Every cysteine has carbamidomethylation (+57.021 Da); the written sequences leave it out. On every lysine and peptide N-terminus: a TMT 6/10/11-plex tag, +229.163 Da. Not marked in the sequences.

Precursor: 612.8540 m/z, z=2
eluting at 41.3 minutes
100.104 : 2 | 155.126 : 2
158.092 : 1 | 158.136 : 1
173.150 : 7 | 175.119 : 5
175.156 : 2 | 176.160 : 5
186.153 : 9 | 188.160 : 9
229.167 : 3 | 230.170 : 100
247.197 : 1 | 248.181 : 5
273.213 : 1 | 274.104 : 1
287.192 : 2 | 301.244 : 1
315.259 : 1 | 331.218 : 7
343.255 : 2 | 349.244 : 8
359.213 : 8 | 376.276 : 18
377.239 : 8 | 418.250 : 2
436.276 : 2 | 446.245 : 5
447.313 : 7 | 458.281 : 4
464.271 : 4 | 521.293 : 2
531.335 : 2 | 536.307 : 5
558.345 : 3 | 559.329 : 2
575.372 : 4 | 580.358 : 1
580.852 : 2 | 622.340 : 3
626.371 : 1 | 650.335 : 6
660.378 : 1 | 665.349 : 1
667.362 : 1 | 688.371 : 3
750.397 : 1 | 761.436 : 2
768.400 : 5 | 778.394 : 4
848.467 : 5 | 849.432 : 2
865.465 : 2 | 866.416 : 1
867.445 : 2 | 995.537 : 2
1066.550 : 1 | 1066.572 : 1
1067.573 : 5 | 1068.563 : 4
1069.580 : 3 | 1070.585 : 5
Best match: FSGEQAK
Reliability: very strong, 99%
PTMs: only the fixed ones
Formula: C49[13C]8H91N11[15N]2O16
Mass error: +1.5 ppm
Matched intensity: 57%
Protein match: Hypothetical chloroplast RF39 (ycf39, Q4G340)
Residues: 219-225
Measured neutral mass: 1223.693 Da
Residues the ladder does not order: none
Assigned peaks: 230.170 -> cleaved tag, 274.104 -> int SGE, 349.244 -> a1, 376.276 -> y1, 377.239 -> b1, 436.276 -> a2, 447.313 -> y2, 464.271 -> b2, 521.293 -> b3, 558.345 -> y3-NH3, 575.372 -> y3, 622.340 -> a4, 650.335 -> b4, 750.397 -> a5, 761.436 -> y5, 778.394 -> b5, 848.467 -> y6, 849.432 -> b6

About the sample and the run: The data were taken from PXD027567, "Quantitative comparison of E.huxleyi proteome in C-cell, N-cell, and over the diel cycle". Organism(s): Emiliania huxleyi. Digestion of the proteins employed trypsin. Acquired on Q Exactive HF with HCD.